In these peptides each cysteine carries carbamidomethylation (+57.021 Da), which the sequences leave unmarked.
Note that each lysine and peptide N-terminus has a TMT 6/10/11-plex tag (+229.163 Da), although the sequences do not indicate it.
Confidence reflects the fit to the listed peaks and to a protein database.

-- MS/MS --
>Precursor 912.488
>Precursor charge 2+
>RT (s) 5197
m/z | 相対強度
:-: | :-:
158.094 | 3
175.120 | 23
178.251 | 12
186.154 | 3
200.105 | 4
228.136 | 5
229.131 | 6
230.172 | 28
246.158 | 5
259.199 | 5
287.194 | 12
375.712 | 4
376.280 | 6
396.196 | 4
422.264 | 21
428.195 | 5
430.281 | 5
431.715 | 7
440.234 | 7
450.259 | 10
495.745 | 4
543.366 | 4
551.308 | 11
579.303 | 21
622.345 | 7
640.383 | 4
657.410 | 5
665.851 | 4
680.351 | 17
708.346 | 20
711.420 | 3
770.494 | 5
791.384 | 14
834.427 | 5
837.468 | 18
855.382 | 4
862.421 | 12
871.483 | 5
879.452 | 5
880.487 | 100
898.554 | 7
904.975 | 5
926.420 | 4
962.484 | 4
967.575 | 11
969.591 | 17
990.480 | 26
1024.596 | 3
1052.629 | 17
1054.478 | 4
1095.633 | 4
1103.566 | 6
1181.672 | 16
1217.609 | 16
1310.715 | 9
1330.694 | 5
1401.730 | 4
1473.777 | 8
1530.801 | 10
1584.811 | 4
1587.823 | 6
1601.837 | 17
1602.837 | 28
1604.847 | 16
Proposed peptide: GYEEM[Oxidation]AQLNLAIAR - confident, 99%
Mods: oxidation on M5
Formula: C76[13C]4H131N20[15N]O25S
Cleavages seen: 12 of 13
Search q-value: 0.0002
Protein: Putative transcriptional regulator, CopG family (Dhaf_1347, B8G285)
Protein positions: 57-70
Species: Desulfitobacterium hafniense
Stretches of unproven order: A11-I12
Annotation:
880.487 → precursor-CH4SO²⁺
230.172 → tag ion
990.480 → b7-CH4SO
175.120 → y1
579.303 → b3
422.264 → a2
708.346 → b4
1052.629 → y10-CH4SO
969.591 → y9
680.351 → a4
1181.672 → y11-CH4SO
1217.609 → b9-CH4SO
791.384 → b5-CH4SO
287.194 → b1
862.421 → b6-CH4SO
551.308 → a3
450.259 → b2
1310.715 → y12-CH4SO
1473.777 → y13-CH4SO
898.554 → y8
229.131 → y2-NH3
1103.566 → b8-CH4SO
1330.694 → b10-CH4SO
246.158 → y2
430.281 → y4
657.410 → y6
259.199 → a1
770.494 → y7
543.366 → y5
640.383 → y6-NH3
926.420 → b6
855.382 → b5
1054.478 → b7
1401.730 → b11-CH4SO
158.094 → y1-NH3

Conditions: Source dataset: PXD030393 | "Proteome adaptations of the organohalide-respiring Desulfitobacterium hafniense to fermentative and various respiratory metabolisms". The specimen is from Desulfitobacterium hafniense DCB-2. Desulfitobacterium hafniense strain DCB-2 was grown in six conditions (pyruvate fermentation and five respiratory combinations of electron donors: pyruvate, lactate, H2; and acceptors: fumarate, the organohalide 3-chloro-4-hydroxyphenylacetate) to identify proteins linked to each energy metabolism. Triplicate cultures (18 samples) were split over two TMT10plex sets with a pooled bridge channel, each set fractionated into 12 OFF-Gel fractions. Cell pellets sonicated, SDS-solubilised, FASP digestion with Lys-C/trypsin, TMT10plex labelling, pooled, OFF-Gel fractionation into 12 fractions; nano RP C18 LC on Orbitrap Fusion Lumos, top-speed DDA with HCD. The peptides result from digestion with trypsin. Recorded with HCD fragmentation (instrument: Orbitrap Fusion Lumos).